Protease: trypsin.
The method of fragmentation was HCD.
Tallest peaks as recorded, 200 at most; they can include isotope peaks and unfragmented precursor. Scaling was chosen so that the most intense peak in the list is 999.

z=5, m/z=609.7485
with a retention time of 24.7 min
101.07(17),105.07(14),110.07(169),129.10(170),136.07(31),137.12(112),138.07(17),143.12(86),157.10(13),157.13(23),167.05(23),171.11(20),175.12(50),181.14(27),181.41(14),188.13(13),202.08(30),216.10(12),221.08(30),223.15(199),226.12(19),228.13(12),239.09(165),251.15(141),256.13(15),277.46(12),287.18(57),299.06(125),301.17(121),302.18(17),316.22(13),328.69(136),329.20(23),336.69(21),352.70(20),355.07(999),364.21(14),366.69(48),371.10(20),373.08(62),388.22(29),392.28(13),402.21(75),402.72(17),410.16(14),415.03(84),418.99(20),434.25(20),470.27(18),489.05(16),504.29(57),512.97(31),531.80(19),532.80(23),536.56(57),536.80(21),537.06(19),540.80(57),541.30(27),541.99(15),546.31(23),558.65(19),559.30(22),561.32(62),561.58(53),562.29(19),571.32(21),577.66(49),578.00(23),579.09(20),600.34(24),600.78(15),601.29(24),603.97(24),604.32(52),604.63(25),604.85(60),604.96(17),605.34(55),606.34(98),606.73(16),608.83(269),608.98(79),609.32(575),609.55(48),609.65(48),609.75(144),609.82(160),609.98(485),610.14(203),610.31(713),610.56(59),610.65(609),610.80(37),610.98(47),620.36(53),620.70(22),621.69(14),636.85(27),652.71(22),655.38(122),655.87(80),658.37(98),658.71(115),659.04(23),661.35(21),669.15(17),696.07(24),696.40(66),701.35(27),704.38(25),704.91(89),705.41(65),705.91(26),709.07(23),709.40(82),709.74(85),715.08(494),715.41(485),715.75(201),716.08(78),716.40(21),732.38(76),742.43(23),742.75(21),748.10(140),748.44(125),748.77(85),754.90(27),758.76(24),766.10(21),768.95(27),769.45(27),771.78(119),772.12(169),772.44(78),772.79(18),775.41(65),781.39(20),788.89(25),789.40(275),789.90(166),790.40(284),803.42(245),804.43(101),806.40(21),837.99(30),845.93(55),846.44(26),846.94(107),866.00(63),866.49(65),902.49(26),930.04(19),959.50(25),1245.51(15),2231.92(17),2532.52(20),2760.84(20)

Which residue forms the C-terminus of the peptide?
R = arginine.

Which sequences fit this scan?
ALRYPMAVGLNKGHKVTKNVSKPRHSR (99%)

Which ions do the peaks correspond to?
y1 +R 175.12 | y7(2+) 434.25 | y9(2+) +NV 540.80 | y10(2+) +K 604.85 | y11(2+) +T 655.38 | y12(2+) +V 704.91 | y12(3+) 470.27 | y13(2+) +K 768.95 | y13(3+) 512.97 | y14(3+) +H 558.65 | y15(2+) +G 866.00 | y15(3+) 577.66 | y16(2+) +K 930.04 | y16(3+) 620.36 | y17(3+) +N 658.37 | y18(3+) +L 696.07 | y19(3+) +G 715.08 | y20(3+) +V 748.10 | y21(3+) +A 771.78 | b4 504.29 | b5(2+) +P 301.17 | b6 +M 732.38 | b6(2+) 366.69 | b7 +A 803.42 | b7(2+) 402.21 | b8 +V 902.49 | b9 +G 959.50 | b10(2+) +L 536.80 | b14(2+) 754.90 | b15(3+) +K 546.31 | y9-H2O(2+) 531.80 | y12-NH3(2+) 696.40 | a2 157.13 | parent-NH3(5+) 606.34 | parent(5+) 609.75 | AVG internal 228.13 | imm H 110.07 | imm Y 136.07 | b7(2+)+i 402.72 | y9(2+)+i 541.30 | y15(3+)+i 578.00 | y16(3+)+i 620.70 | y17(3+)+i 658.71 | y17(3+)+2i 659.04 | y12(2+)+i 705.41 | y12(2+)+2i 705.91 | y19(3+)+i 715.41 | y19(3+)+2i 715.75 | y19(3+)+3i 716.08 | y20(3+)+i 748.44 | y20(3+)+2i 748.77 | y21(3+)+i 772.12 | b7+i 804.43 | y15(2+)+i 866.49